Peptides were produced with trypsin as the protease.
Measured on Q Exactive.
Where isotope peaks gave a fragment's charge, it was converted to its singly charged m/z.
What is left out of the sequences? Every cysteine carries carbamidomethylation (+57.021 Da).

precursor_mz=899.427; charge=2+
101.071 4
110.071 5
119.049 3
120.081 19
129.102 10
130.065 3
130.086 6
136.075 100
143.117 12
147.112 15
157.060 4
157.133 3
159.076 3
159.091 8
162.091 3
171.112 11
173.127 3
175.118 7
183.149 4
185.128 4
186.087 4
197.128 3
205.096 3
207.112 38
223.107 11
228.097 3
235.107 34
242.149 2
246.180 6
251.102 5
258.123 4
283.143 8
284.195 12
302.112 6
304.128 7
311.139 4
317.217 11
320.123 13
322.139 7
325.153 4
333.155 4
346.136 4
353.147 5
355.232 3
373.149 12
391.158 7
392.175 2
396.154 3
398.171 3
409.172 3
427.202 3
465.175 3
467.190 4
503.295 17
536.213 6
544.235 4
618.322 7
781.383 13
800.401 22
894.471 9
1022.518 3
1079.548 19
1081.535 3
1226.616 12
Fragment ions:
* 147.112 = y1
* 246.180 = y2
* 317.217 = y3
* 503.295 = y4
* 618.322 = y5
* 781.383 = y6
* 894.471 = y7
* 1022.518 = y8
* 1079.548 = y9
* 1226.616 = y10
* 235.107 = b2
* 322.139 = b3
* 409.172 = b4
* 129.102 = y1-18
* 130.086 = y1-17
* 304.128 = b3-18
* 391.158 = b4-18
* 207.112 = a2
* 143.117 = AV-28 internal
* 159.076 = AS internal
* 171.112 = AV internal
* 186.087 = GQ internal
* 205.096 = FG internal
* 223.107 = SY-28 internal
* 242.149 = QL internal
* 251.102 = SY internal
* 258.123 = WA internal
* 283.143 = YF-28 internal
* 302.112 = DW internal
* 311.139 = YF internal
* 333.155 = FGQ internal
* 373.149 = DWA internal
* 398.171 = SYF internal
* 465.175 = YDW internal
* 536.213 = YDWA internal
* 101.071 = immonium Q
* 120.081 = immonium F
* 136.075 = immonium Y
* 159.091 = immonium W
Assignment: YASSYFGQLYDWAVK
Certainty: confident
Close rivals: none
Mods: none | Elemental formula: C87H116N18O24 | Matched intensity: 78% | Bond coverage: 13 of 14 | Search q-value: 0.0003 | Precursor neutral mass: 1796.839 Da